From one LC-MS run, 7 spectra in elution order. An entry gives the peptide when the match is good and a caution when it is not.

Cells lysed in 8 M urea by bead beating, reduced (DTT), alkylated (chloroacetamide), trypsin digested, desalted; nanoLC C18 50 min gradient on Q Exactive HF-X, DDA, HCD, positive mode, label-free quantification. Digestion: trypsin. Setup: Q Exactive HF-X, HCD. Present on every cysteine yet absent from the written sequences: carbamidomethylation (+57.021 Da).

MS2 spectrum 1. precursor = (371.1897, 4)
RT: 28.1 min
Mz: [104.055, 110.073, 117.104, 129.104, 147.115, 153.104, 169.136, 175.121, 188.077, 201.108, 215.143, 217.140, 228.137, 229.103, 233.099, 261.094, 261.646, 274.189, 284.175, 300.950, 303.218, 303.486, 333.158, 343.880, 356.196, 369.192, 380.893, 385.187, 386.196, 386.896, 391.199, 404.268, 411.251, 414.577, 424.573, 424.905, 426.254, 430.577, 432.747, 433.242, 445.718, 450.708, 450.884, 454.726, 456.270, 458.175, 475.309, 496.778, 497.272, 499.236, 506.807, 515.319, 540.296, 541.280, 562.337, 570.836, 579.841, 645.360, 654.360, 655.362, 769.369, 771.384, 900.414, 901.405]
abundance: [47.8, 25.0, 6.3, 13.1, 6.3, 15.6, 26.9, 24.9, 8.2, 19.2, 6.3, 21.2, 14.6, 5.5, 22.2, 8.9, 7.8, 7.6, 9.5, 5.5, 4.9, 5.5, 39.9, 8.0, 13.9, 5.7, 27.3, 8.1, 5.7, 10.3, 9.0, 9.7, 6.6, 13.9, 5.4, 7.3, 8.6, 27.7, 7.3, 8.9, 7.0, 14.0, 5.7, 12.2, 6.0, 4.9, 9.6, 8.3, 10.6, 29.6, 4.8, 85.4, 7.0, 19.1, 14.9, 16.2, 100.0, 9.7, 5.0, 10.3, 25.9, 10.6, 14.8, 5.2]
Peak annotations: {"175.121": "y1 +R", "391.199": "y3 +SE", "771.384": "y7", "386.196": "y7 2+", "454.726": "y8 2+ +H", "303.486": "y8 3+", "445.718": "y8-H2O 2+", "215.143": "a2", "104.055": "M immonium", "110.073": "H immonium"}
Call: IETMVHSVGHSER [very likely]
Cleavages seen: 4 of 12
Protein's organism: Carnobacterium maltaromaticum
Likely co-fragmented peptide: IPMNDEHVR/3 at m/z 370.86, with y2 274.189, y3 411.251, y4 540.296, y6 769.369, y7 900.414

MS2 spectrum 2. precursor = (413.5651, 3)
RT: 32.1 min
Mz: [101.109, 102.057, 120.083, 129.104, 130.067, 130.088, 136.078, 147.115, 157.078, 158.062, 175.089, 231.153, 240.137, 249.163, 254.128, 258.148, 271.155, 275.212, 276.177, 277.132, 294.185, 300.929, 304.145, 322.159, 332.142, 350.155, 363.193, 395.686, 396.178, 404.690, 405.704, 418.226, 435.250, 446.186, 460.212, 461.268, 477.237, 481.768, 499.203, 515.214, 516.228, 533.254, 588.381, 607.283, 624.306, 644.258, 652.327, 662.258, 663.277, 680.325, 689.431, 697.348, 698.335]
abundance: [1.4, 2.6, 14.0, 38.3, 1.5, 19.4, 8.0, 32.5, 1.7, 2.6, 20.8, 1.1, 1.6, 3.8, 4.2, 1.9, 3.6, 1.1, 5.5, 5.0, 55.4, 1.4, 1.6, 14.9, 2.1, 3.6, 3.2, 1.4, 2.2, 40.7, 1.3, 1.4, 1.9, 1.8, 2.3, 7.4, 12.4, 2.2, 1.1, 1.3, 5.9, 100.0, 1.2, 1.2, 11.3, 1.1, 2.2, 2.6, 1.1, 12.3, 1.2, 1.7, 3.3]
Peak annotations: {"147.115": "y1 +K", "275.212": "y2 +K", "588.381": "y5 +ALE", "689.431": "y6 +T", "481.768": "y9 2+ +GSE", "129.104": "y1-H2O", "130.088": "y1-NH3", "249.163": "a2", "101.109": "K immonium", "102.057": "E immonium", "136.078": "Y immonium"}
Call: YLGSETALEKK [very likely]
Cleavages seen: 5 of 10
Protein's organism: Carnobacterium maltaromaticum

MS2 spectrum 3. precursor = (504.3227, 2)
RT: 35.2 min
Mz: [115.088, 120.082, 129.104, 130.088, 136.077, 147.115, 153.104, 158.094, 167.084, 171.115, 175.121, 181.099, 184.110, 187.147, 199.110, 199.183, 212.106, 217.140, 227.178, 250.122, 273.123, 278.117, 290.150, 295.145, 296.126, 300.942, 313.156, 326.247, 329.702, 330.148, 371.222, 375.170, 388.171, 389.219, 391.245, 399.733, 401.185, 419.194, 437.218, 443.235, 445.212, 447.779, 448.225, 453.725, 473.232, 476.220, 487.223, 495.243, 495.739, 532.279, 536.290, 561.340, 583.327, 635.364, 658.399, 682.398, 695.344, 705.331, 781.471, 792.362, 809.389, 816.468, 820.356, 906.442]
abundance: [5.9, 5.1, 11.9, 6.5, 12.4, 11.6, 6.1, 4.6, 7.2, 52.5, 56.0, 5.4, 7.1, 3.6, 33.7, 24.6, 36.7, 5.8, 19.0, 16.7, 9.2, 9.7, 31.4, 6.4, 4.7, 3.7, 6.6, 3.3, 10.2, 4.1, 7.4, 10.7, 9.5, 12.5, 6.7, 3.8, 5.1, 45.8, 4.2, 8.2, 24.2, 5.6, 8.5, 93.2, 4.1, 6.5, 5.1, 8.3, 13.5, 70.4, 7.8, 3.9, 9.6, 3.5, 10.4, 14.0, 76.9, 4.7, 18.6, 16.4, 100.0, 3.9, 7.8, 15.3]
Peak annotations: {"147.115": "y1 +K", "583.327": "y5", "682.398": "y6 +V", "781.471": "y7 +V", "447.779": "y8 2+ +L", "227.178": "b2 +LL", "326.247": "b3 +V", "129.104": "y1-H2O", "130.088": "y1-NH3", "199.183": "a2"}
Call: LLVVHEAVK [very likely]
Cleavages seen: 5 of 8
Protein's organism: Carnobacterium maltaromaticum
Likely co-fragmented peptide: TPNYLEDR/2 at m/z 504.25, with y1 175.121, b2 199.110, y2 290.150, b3 313.156, y3 419.194, b4 476.220, y4 532.279, y5 695.344, y6 809.389, y7 906.442

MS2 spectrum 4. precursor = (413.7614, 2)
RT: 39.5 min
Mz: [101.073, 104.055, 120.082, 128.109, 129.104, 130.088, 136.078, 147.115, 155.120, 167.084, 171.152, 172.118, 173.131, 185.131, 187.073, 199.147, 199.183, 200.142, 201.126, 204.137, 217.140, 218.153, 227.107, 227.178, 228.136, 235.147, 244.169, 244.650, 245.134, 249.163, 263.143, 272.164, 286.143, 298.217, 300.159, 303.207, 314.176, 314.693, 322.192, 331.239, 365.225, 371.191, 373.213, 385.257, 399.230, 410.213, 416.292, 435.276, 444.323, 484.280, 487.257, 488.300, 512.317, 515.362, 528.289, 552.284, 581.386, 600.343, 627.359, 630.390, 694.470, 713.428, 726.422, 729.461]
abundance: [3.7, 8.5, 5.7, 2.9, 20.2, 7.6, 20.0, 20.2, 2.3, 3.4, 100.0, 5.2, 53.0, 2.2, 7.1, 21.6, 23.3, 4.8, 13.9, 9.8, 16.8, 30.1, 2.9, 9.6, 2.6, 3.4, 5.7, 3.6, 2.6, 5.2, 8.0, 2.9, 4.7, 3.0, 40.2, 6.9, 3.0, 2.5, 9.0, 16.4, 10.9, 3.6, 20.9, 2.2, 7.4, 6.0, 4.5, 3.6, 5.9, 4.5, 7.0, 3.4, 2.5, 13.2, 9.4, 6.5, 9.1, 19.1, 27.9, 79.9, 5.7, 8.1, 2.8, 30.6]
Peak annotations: {"147.115": "y1 +K", "373.213": "y3 +PE", "487.257": "y4 +N", "600.343": "y5 +I", "713.428": "y6 +L", "227.178": "b2 +LL", "129.104": "y1-H2O", "130.088": "y1-NH3", "199.183": "a2"}
Call: LLINPEK [very likely]
Cleavages seen: 5 of 6
Protein's organism: Carnobacterium maltaromaticum

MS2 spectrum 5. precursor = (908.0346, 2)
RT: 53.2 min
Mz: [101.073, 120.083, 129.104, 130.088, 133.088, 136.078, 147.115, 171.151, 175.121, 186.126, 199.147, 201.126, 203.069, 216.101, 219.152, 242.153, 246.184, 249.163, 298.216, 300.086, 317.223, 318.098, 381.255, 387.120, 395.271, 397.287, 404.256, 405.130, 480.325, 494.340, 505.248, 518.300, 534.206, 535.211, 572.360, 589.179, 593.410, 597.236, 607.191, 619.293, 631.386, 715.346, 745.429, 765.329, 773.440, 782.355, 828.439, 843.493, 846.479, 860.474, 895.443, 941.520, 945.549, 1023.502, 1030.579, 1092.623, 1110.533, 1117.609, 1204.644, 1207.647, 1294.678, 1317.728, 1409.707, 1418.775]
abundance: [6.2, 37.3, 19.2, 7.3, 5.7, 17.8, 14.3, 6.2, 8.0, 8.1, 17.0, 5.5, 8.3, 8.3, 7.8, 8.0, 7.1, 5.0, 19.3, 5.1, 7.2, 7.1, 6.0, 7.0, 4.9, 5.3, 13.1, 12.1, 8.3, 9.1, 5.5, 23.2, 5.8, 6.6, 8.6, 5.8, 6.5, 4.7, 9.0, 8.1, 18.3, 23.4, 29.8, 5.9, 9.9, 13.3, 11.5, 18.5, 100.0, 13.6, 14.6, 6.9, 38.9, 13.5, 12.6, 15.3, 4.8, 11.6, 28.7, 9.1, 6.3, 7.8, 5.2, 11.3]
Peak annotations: {"175.121": "y1 +R", "773.440": "y7", "860.474": "y8 +S", "1030.579": "y10 +GL", "1117.609": "y11 +S", "1204.644": "y12 +S", "1317.728": "y13 +I", "1418.775": "y14 +T", "199.147": "b2 +VV", "298.216": "b3 +V", "397.287": "b4 +V", "480.325": "b5-H2O", "593.410": "b6-H2O", "171.151": "a2"}
Call: VVVVTISSGLSGTNNLVR [near certain]
Cleavages seen: 10 of 17
Protein's organism: Carnobacterium maltaromaticum
Likely co-fragmented peptide: GKDGFNYLQSNSDSDFVTNLNSAVK/3 at m/z 907.45, with y1 147.115, b2 186.126, y2 246.184, y3 317.223, y4 404.256, b5 505.248, y5 518.300, b6 619.293, y6 631.386, y7 745.429, b7 782.355, y8 846.479, b8 895.443, y9 945.549, b9 1023.502, y10 1092.623, b10 1110.533, y11 1207.647, y12 1294.678, y13 1409.707

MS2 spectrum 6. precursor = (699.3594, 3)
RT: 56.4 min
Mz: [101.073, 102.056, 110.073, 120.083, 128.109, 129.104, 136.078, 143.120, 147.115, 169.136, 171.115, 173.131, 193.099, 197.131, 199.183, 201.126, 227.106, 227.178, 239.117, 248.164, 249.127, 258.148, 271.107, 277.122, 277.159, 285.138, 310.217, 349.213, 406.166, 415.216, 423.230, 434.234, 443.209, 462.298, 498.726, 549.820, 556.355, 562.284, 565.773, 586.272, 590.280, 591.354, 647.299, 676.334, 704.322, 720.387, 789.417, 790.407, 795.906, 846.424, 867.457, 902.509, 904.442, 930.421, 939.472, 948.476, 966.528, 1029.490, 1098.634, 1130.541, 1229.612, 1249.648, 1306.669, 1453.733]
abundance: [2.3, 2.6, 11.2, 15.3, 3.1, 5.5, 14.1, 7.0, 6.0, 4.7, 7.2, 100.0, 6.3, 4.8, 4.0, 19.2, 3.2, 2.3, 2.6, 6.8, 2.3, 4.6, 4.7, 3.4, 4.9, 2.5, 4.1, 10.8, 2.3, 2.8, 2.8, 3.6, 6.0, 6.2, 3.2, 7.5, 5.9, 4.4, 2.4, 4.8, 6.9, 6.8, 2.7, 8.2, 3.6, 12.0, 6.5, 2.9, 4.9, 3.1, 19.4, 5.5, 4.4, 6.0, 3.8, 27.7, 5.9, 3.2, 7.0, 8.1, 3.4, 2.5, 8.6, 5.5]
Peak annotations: {"147.115": "y1 +K", "556.355": "y6", "258.148": "y3-NH3", "1306.669": "y12-NH3", "193.099": "a2", "110.073": "H immonium", "120.083": "F immonium", "136.078": "Y immonium"}
Call: GYGIMNHTFDQYLPLAAGK [toss-up]

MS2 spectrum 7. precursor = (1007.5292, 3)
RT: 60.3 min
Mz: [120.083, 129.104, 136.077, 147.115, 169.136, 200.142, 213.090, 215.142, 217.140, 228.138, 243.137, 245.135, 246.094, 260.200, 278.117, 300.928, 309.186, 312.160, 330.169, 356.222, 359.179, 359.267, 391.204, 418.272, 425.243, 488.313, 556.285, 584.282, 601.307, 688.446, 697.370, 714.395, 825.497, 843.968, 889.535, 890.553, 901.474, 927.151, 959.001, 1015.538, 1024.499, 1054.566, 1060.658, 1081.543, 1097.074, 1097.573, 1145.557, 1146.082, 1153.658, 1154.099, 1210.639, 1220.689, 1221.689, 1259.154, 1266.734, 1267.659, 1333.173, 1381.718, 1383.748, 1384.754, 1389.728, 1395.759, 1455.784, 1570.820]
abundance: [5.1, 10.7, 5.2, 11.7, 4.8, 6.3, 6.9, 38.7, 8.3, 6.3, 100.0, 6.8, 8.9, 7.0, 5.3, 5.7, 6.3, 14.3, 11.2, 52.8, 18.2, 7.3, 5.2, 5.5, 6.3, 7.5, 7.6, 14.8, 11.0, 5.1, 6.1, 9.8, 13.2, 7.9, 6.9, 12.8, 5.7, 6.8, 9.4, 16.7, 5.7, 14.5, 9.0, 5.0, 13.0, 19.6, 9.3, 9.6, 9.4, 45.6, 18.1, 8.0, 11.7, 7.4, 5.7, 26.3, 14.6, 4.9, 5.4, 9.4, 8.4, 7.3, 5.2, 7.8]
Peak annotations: {"147.115": "y1 +K", "260.200": "y2 +L", "359.267": "y3 +V", "488.313": "y4 +E", "825.497": "y7 +HSI", "1054.566": "y9 +ND", "1266.734": "y11 +LV", "1395.759": "y12 +E", "843.968": "y14 2+ +YK", "901.474": "y15 2+ +D", "959.001": "y16 2+ +D", "1015.538": "y17 2+ +I", "1097.074": "y18 2+ +Y", "1154.099": "y19 2+ +N", "1210.639": "y20 2+ +I", "1267.659": "y21 2+ +N", "1333.173": "y22 2+ +M", "1389.728": "y23 2+ +L", "243.137": "b2 +LE", "356.222": "b3 +L", "601.307": "b5 +MN", "714.395": "b6 +I", "129.104": "y1-H2O", "1259.154": "y21-NH3 2+", "584.282": "b5-NH3", "697.370": "b6-NH3", "215.142": "a2", "200.142": "internal-NI-CO", "217.140": "internal-LM-CO", "228.138": "internal-NI", "245.135": "internal-LM", "246.094": "internal-MN", "278.117": "internal-NY", "312.160": "internal-SIE-H2O", "330.169": "internal-SIE", "359.179": "internal-LMN", "391.204": "internal-INY", "136.077": "Y immonium", "1097.573": "y18 2+ isotope"}
Call: LELMNINYIDDYKELVNDHSIEVLK [near certain]
Cleavages seen: 18 of 24
Protein's organism: Carnobacterium maltaromaticum